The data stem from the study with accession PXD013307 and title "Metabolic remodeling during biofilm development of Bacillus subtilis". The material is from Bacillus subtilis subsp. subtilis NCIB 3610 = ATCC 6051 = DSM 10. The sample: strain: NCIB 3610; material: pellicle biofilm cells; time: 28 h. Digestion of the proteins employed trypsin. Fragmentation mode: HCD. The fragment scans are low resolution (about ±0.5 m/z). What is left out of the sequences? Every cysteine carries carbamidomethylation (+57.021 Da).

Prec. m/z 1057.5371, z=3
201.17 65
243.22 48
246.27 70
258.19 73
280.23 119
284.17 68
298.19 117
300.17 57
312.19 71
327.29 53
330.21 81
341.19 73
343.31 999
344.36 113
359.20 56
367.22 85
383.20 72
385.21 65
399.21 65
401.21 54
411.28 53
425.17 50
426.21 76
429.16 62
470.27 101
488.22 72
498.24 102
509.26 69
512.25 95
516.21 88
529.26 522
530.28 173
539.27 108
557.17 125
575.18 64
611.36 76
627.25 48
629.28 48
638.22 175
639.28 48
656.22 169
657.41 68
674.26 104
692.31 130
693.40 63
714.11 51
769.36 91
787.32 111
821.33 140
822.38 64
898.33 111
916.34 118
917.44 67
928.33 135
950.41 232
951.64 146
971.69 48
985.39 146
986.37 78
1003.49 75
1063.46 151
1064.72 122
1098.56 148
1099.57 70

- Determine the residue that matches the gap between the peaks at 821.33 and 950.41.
  With a residue mass of 129.04, glutamate (E) matches the gap of 129.08.

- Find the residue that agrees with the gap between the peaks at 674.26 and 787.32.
  Observed difference: 113.06. Matching residue: leucine or isoleucine (L/I). Residue mass: 113.08.

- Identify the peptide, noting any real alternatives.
  SAVTESVLESIISPVTMSEFLEEYWPVK
Estimated probability: 99%

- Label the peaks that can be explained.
  258.19 b3; 341.19 b4-H2O; 343.31 y3; 359.20 b4; 411.28 y6^2; 488.22 b5; 512.25 y4-NH3; 529.26 y4; 530.28 y4 13C; 557.17 b6-H2O; 575.18 b6; 656.22 b7-H2O; 657.41 b7-H2O 13C; 674.26 b7; 692.31 y5; 693.40 y5 13C; 769.36 b8-H2O; 787.32 b8; 821.33 y6; 822.38 y6 13C; 898.33 b9-H2O; 916.34 b9 or b18^2; 928.33 y15^2; 950.41 y7; 985.39 b10-H2O; 986.37 b10-H2O 13C; 1003.49 b10; 1063.46 y8; 1098.56 b11-H2O; 1099.57 b11-H2O 13C

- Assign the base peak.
  Assignment for m/z 343.31: y3, i.e. the last 3 residues (PVK), charge 1+.

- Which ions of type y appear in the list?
  y3, y4, y5, y6, y7, y8 and y15.